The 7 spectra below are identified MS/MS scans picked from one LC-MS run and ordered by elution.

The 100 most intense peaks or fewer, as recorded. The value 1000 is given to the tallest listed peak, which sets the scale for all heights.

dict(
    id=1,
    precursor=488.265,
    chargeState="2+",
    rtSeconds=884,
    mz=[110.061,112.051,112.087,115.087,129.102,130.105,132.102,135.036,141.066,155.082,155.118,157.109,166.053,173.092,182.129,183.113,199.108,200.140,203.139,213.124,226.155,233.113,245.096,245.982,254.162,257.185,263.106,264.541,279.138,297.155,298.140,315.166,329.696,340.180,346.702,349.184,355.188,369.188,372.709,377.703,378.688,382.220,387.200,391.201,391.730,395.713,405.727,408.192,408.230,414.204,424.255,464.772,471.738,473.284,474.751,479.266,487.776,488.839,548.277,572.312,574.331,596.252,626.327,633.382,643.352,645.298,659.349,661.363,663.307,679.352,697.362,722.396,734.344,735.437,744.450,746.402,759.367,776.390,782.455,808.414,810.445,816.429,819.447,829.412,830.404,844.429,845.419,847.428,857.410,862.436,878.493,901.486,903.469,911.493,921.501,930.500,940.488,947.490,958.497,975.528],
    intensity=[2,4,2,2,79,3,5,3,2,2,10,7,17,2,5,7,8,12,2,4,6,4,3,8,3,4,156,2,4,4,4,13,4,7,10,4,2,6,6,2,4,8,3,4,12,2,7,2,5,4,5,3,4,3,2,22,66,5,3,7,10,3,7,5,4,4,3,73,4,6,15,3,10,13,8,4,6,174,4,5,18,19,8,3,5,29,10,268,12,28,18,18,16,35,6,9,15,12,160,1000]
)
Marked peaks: y1 +L 132.102 | y2 +A 203.139 | y4 +RN 473.284 | y5 +T 574.331 | y6 +S 661.363 | y7 +D 776.390 | y8 +A 847.428 | b2 +KA 200.140 | b3 +D 315.166 | b6 +STR 659.349 | b7++ +N 387.200 | b8 +A 844.429 | y6-H2O 643.352 | y7-NH3 759.367 | y8-H2O 829.412 | y8-NH3 830.404 | b2-H2O 182.129 | b2-NH3 183.113 | b3-H2O 297.155 | b3-NH3 298.140 | b7-NH3++ 378.688 | b8-NH3++ 414.204 | a8 816.429 | parent 975.528 | imm. R-NH3 112.087
ID: KADSTRNAL
Conf.: 99%
Not ruled out: none
Calculated monoisotopic mass: 974.5145 Da | Backbone bonds with an ion: 8 of 8

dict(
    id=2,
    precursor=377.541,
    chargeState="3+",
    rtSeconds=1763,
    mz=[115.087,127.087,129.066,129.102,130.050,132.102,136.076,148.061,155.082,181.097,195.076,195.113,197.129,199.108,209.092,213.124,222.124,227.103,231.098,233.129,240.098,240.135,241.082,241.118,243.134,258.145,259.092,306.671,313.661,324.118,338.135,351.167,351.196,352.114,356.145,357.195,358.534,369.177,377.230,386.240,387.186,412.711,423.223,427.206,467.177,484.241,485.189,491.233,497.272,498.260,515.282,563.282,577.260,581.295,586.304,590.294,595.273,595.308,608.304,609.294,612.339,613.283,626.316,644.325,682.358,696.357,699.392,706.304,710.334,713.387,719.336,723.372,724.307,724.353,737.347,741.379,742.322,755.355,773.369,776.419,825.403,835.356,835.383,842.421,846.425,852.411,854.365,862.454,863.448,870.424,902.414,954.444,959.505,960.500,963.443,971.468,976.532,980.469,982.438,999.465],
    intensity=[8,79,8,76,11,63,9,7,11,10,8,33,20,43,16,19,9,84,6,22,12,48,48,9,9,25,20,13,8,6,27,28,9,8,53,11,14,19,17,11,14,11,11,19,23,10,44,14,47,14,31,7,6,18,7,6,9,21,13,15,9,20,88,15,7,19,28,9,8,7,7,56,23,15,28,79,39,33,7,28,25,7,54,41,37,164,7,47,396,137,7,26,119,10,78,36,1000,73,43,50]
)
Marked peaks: b2 +EE 259.092 | b3 +K 387.186 | b4 +P 484.241 | b5 +K 612.339 | b5++ 306.671 | b6 +T 713.387 | b6++ 357.195 | b7 +E 842.421 | b2-H2O 241.082 | b3-H2O 369.177 | b5-NH3 595.308 | b6-NH3 696.357 | b7-NH3 825.403 | b7-H2O++ 412.711 | a2 231.098
ID: EEKPKTEAKA
Conf.: 85%
Not ruled out: anything else, probability 15%
Calculated monoisotopic mass: 1129.5979 Da | Backbone bonds with an ion: 6 of 9

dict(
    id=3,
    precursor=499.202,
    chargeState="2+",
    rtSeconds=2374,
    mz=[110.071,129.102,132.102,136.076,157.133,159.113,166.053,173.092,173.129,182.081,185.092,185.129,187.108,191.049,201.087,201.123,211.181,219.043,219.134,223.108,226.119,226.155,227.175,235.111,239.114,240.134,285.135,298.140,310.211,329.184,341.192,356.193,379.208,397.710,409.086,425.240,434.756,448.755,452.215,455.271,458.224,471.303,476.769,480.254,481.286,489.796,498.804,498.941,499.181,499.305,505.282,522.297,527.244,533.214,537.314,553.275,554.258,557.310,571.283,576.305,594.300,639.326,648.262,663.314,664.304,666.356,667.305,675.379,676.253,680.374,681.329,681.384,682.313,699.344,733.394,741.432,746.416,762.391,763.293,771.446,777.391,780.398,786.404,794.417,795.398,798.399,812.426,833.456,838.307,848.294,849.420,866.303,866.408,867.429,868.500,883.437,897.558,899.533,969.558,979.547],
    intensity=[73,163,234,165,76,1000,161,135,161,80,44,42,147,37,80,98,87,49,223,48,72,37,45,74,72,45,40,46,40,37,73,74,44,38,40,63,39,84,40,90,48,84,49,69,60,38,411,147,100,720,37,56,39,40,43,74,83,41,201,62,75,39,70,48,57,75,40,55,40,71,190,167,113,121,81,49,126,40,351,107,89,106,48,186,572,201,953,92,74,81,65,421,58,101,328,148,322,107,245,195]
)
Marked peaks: y1 +L 132.102 | y2 +C 235.111 | b3 +KEA 329.184 | b4 +E 458.224 | b6 +SC 648.262 | b7 +D 763.293 | b8 +C 866.303 | b2-H2O 240.134 | b5-H2O 527.244 | b8-H2O 848.294 | a8 838.307
ID: KEAESCDCL
Conf.: 90%
Not ruled out: none
Calculated monoisotopic mass: 996.3892 Da | Backbone bonds with an ion: 5 of 8

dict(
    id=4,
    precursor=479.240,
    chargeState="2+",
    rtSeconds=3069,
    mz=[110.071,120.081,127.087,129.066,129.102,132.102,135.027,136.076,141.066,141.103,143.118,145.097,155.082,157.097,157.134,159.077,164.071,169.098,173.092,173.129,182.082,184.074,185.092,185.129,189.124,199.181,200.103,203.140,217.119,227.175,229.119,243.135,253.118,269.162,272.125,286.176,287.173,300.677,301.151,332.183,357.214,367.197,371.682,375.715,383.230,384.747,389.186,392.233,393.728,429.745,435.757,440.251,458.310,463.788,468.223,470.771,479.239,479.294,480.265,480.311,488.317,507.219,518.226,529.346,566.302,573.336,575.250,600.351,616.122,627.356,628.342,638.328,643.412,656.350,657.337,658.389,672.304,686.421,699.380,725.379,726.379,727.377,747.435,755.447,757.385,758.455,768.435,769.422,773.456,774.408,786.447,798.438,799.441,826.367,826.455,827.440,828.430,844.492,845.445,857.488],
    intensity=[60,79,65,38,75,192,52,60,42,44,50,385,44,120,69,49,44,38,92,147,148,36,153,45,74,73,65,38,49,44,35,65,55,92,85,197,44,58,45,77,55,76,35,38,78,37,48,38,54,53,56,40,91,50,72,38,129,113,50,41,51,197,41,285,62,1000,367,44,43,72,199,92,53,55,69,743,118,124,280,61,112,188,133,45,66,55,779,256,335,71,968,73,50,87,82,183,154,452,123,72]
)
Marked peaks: y1 +L 132.102 | y2 +G 189.124 | y3 +P 286.176 | y4 +P 383.230 | y5 +G 440.251 | b3 +KEM 389.186 | b4 +E 518.226 | b5 +G 575.250 | b6 +P 672.304 | parent++ 479.239
ID: KEMEGPPGL
Conf.: 90%
Not ruled out: none
Calculated monoisotopic mass: 956.4637 Da | Backbone bonds with an ion: 6 of 8

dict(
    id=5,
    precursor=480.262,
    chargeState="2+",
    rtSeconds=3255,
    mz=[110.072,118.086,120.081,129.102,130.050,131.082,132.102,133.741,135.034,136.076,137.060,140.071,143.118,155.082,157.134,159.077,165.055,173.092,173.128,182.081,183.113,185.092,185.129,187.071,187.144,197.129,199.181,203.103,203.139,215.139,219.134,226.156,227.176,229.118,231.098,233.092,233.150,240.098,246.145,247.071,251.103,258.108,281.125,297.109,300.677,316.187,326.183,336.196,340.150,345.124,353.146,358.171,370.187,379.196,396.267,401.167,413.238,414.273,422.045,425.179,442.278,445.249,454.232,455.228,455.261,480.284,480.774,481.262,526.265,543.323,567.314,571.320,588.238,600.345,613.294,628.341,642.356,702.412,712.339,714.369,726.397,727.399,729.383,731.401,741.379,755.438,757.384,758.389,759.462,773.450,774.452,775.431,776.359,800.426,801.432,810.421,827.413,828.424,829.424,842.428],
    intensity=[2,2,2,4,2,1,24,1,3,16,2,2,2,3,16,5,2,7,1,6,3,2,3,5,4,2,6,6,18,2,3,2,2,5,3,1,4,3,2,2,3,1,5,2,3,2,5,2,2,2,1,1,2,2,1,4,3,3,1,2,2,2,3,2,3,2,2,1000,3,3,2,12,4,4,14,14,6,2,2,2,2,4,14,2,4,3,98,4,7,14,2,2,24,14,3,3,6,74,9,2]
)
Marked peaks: y1 +L 132.102 | y2 +A 203.139 | y6 702.412 | y7 +A 773.450 | b2 +GE 187.071 | b3 +A 258.108 | b6 +RTL 628.341 | b7 +E 757.384 | b7++ 379.196 | b8 +A 828.424 | y2-H2O 185.129 | y7-H2O 755.438 | b3-H2O 240.098 | b7-H2O++ 370.187 | a2 159.077 | a6 600.345 | a8 800.426 | int(TL-CO) 187.144 | int(TL-H2O) 197.129 | int(TL) 215.139 | int(ARTL) 442.278 | b7 isotope 758.389 | y7 isotope 774.452 | a8 isotope 801.432 | b8 isotope 829.424
ID: GEARTLEAL
Conf.: 95%
Not ruled out: none
Calculated monoisotopic mass: 958.5084 Da | Backbone bonds with an ion: 5 of 8

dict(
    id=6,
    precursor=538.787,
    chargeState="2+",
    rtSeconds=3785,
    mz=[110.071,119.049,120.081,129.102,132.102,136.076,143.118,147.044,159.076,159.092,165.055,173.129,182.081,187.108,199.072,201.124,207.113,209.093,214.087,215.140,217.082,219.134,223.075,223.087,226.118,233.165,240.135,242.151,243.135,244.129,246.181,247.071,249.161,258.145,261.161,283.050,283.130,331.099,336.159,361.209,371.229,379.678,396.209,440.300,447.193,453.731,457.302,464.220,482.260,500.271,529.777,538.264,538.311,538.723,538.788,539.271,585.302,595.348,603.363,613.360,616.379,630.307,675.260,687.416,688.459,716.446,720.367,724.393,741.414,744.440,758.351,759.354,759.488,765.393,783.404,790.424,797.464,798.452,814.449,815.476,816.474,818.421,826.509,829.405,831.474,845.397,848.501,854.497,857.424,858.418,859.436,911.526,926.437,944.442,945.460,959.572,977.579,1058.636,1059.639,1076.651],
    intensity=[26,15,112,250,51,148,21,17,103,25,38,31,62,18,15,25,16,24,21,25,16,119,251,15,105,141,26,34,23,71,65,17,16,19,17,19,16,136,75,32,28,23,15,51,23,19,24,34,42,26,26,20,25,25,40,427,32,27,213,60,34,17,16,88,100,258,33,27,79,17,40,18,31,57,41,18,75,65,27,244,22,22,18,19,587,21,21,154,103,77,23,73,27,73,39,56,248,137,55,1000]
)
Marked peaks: y2 +GM[Oxidation] 223.075 | y3 +I 336.159 | y4 +Q 464.220 | b2 +KE 258.145 | b3 +L 371.229 | b4 +E 500.271 | b5 +L 613.360 | b6 +Q 741.414 | b7 +I 854.497 | b8 +G 911.526 | y2-CH4SO 159.076 | y4-NH3 447.193 | b2-H2O 240.135 | b4-H2O 482.260 | b5-H2O 595.348 | b6-NH3 724.393 | a7 826.509 | parent-H2O++ 529.777 | parent++ 538.788
ID: KELELQIGM[Oxidation]
Conf.: 90%
Not ruled out: none
Calculated monoisotopic mass: 1075.5583 Da | Backbone bonds with an ion: 7 of 8
Another precursor seems to contribute: FIQAVRQTL, charge 2, m/z 538.32; its peaks: y1 132.102 | b2 261.161 | y3 361.209 | y5 616.379 | y6 687.416 | y7 815.476

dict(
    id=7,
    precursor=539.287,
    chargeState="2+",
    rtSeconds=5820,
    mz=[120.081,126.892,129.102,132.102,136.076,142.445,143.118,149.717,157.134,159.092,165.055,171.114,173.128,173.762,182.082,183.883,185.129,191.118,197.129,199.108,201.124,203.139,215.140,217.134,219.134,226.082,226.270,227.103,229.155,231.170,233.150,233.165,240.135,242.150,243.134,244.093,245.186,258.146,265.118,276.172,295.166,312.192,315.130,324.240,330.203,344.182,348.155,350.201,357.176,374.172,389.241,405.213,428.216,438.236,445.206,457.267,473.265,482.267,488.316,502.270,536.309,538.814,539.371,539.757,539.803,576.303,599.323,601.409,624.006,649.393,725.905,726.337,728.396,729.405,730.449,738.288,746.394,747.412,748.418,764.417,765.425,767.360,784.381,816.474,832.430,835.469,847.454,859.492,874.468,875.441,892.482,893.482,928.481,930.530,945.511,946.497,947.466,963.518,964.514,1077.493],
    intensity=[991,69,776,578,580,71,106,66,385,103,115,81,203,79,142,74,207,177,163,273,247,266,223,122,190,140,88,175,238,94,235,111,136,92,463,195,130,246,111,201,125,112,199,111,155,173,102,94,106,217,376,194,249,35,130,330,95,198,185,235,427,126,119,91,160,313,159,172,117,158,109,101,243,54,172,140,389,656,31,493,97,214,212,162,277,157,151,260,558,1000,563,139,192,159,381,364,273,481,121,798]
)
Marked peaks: y1 +L 132.102 | y2 +A 203.139 | y5 +PFE 576.303 | b2 +KE 258.146 | b4 +MI 502.270 | b5 +P 599.323 | b6 +F 746.394 | b7 +E 875.441 | b2-H2O 240.135 | imm. F 120.081
ID: KEMIPFEAL
Conf.: 99%
Not ruled out: none
Calculated monoisotopic mass: 1076.5576 Da | Backbone bonds with an ion: 6 of 8
Another precursor seems to contribute: LAQDIFKEL, charge 2, m/z 538.80; its peaks: b2 185.129 | y3 389.241 | b4 428.216 | y4 536.309 | y5 649.393 | y6 764.417 | y7 892.482 | b8 945.511 | y8 963.518

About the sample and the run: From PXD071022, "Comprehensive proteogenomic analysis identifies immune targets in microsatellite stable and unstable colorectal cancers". The origin of the sample is Homo sapiens. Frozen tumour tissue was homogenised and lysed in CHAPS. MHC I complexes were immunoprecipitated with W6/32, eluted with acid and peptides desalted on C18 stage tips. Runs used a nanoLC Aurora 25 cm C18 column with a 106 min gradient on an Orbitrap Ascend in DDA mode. The peptides were analyzed without enzymatic digestion. Tandem mass spectra were obtained on Orbitrap Ascend.